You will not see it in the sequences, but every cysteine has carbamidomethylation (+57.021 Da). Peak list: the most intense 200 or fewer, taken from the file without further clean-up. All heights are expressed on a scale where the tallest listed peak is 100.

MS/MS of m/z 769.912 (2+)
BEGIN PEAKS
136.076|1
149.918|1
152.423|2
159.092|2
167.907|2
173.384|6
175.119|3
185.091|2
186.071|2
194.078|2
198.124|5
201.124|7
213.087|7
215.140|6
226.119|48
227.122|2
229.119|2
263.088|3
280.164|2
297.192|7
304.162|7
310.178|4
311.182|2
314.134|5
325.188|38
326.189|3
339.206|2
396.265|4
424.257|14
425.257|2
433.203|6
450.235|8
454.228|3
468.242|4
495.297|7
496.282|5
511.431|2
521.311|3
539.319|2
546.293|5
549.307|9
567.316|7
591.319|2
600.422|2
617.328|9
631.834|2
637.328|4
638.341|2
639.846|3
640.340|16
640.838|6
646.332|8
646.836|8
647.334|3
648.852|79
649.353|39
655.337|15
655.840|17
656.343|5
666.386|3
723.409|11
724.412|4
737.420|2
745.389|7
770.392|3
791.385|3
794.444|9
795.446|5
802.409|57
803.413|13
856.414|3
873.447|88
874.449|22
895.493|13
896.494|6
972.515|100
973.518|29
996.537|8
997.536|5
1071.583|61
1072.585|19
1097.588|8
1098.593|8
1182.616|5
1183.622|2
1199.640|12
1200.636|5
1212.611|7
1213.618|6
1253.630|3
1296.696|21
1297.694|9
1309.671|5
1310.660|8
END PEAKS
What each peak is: {"175.119": "y1", "198.124": "internal-PQ-28", "215.140": "a2", "226.119": "internal-PQ", "227.122": "internal-PQ 13C", "304.162": "y2", "325.188": "internal-PQV", "326.189": "internal-PQV 13C", "339.206": "internal-LPQ", "424.257": "internal-PQVV", "425.257": "internal-PQVV 13C", "433.203": "y3", "450.235": "b4-18", "495.297": "internal-PQVVA", "539.319": "a5", "546.293": "y4", "549.307": "b5-18", "567.316": "b5", "591.319": "y11-18(2+)", "617.328": "y5", "639.846": "y12-18(2+)", "640.340": "y12-17(2+)", "640.838": "y12-17(2+) 13C", "648.852": "y12(2+)", "649.353": "y12(2+) 13C", "666.386": "b6", "737.420": "b7", "745.389": "y6", "794.444": "b8", "795.446": "b8 13C", "802.409": "y7", "803.413": "y7 13C", "856.414": "y8-17", "873.447": "y8", "874.449": "y8 13C", "972.515": "y9", "973.518": "y9 13C", "1071.583": "y10", "1072.585": "y10 13C", "1182.616": "y11-17", "1183.622": "y11-17 13C", "1199.640": "y11", "1200.636": "y11 13C", "1296.696": "y12", "1297.694": "y12 13C"}
Suggested sequence: ELPQVVAGQALEER
Match confidence: confident, 99%
Modifications: none
Molecular formula: C66H111N19O23
Monoisotopic mass: 1537.8100 Da
Intensity explained: 77%
Backbone bonds with an ion: 12 of 13
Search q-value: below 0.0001
Protein: DNA topoisomerase 1 (topA, A0A0D8FUM1)
Position in protein: 475-488
Measured neutral mass: 1537.809 Da
Peptide ends: one end was not made by the enzyme

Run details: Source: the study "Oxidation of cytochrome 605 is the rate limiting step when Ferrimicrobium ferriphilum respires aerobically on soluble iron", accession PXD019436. Material from Ferrimicrobium acidiphilum DSM 19497 was analysed. Experimental condition: strain: DSM 19497; material: cells. The protease here was trypsin. Acquisition: HCD on Orbitrap Fusion.